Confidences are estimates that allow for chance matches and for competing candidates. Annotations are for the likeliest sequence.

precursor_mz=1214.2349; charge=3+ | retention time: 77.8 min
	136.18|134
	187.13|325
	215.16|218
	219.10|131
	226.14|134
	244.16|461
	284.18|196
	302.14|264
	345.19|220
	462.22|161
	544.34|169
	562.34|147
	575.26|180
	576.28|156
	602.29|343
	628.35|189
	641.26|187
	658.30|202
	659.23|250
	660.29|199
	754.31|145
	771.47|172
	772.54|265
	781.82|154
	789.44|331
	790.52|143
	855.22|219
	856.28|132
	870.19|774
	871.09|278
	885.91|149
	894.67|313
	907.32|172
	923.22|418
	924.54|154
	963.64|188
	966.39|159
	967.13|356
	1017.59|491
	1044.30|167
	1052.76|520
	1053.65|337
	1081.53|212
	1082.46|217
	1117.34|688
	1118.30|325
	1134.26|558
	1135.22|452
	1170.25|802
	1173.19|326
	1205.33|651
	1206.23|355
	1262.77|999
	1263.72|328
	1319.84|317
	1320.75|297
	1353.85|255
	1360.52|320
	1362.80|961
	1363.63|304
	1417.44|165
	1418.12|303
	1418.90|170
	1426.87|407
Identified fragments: 244.16 [y2] | 345.19 [y3] | 602.29 [y6] | 1082.46 [y10] | 923.22 [y17++] | 967.13 [y18++] | 1017.59 [y19++] | 1052.76 [y20++] | 1134.26 [y21++] | 1170.25 [y22++] | 1205.33 [y23++] | 1262.77 [y24++] | 1362.80 [y26++] | 1426.87 [y27++] | 215.16 [b2] | 302.14 [b3] | 562.34 [b5] | 789.44 [b7] | 1117.34 [b10] | 226.14 [y2-H2O] | 1353.85 [y26-H2O++] | 284.18 [b3-H2O] | 544.34 [b5-H2O] | 658.30 [b6-H2O] | 659.23 [b6-NH3] | 771.47 [b7-H2O] | 187.13 [a2] | 136.18 [immonium Y] | 790.52 [b7 iso1] | 1118.30 [b10 iso1]
Proposed peptide: TLSMENIQSLNAAYATSGPMYLSDHEN[Deamidated]VGAETPK - 70%
Precursor neutral mass: 3639.683 Da

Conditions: The sample analysed here came from Mus musculus. Sample conditions: strain: TX1072 female embryonic stem cell line or derived clone; material: embryonic stem cell nuclear extract; extract: anti-FLAG immunoprecipitation, on-bead digest. Digestion of the proteins employed trypsin. Which instrument and fragmentation? Orbitrap Fusion and HCD. Fragment m/z values are accurate only to about 0.5.